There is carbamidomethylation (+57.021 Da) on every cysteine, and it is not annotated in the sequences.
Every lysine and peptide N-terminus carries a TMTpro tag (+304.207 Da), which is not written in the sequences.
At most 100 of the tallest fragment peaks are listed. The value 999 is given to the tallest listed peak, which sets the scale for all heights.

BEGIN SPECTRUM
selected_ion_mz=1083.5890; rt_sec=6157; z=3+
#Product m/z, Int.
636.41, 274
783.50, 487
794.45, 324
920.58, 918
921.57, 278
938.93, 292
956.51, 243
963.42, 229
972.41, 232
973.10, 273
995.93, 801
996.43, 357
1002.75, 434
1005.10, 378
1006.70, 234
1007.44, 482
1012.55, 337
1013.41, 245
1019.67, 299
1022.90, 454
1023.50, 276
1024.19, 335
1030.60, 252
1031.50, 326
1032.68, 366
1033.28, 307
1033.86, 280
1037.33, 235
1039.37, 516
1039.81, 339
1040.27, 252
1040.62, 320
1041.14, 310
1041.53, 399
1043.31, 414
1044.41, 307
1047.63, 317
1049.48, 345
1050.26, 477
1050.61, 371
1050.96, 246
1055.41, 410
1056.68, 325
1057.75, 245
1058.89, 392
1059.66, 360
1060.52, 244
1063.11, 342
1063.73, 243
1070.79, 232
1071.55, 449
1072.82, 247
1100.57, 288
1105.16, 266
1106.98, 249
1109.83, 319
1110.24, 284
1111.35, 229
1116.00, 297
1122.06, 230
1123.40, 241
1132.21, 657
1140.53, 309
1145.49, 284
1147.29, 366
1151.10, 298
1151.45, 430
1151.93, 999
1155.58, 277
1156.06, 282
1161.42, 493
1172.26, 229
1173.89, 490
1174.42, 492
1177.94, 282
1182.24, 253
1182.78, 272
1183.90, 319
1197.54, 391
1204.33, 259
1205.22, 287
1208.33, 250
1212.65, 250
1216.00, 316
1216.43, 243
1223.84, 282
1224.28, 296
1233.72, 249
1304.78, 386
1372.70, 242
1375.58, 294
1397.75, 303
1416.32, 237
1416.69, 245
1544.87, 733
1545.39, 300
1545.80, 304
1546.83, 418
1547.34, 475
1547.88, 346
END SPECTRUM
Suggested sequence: ISSPLTGASADSTLVFNTYVHFQGK (confident)
Modifications: only the fixed ones
Chemical formula: C135[13C]14H232N32[15N]4O44
Error: +2.4 ppm
Matched intensity: 22%
Bonds covered: 15 of 24
From protein: Angiotensinogen (AGT, G7MFR4)
Species: Macaca mulatta
Neutral mass: 3247.745 Da
Interpreted peaks:
636.41  y3
783.50  y4
920.58  y5
921.57  y5 isotope
973.10  y14^2+
1019.67  y6
1030.60  y15^2+
1031.50  b8
1100.57  b9-H2O or y17-H2O^2+
1109.83  y17^2+
1116.00  b19^2+
1145.49  y18^2+
1173.89  y19^2+
1182.78  y7
1224.28  y20^2+
1233.72  b21^2+
1304.78  b11
1372.70  y23^2+
1397.75  y9
1416.69  y24^2+
1544.87  y10

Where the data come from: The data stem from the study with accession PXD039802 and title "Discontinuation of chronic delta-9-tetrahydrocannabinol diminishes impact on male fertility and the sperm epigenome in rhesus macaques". Biological source: Macaca mulatta. Adult male rhesus macaques consumed daily THC edibles with stepwise dose increases, then stopped THC; each animal served as its own control. Seminal fluid was sampled before THC, at moderate and heavy THC doses, and after discontinuation, and compared by TMT quantitative proteomics. The protein sample was treated with trypsin for digestion. Tandem mass spectra were obtained on Orbitrap Fusion. Fragments were measured at unit resolution, so match them within 0.5 m/z.